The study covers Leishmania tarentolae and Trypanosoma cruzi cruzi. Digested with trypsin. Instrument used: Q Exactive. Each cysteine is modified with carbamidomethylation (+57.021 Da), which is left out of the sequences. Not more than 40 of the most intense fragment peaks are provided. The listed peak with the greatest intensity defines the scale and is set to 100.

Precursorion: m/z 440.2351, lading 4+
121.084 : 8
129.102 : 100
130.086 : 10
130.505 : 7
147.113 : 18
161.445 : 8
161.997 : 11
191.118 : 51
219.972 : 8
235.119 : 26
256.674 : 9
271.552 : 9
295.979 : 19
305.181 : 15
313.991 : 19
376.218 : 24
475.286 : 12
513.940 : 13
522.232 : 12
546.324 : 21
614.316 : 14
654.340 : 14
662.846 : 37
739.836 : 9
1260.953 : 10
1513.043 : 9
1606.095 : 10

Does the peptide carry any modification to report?
No, none.

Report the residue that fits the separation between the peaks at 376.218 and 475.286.
The gap comes to 99.068. The residue that fits is valine (V), residue mass 99.068.

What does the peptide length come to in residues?
Length: 17 residues.

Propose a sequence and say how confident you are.
AFSKPHASEKEAVASAK
How sure: secure

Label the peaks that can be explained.
129.102  y1-H2O
130.086  y1-NH3
147.113  y1
191.118  a2
235.119  internal-PH
305.181  y3
376.218  y4
475.286  y5
513.940  y15 3+
522.232  internal-PHASE
546.324  y6
614.316  y12 2+
662.846  y13 2+

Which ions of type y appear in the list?
y1, y3, y4, y5, y6, y12, y13 and y15.

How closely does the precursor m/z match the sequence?
Calculation gives m/z 440.2350, hence an error of +0.3 ppm.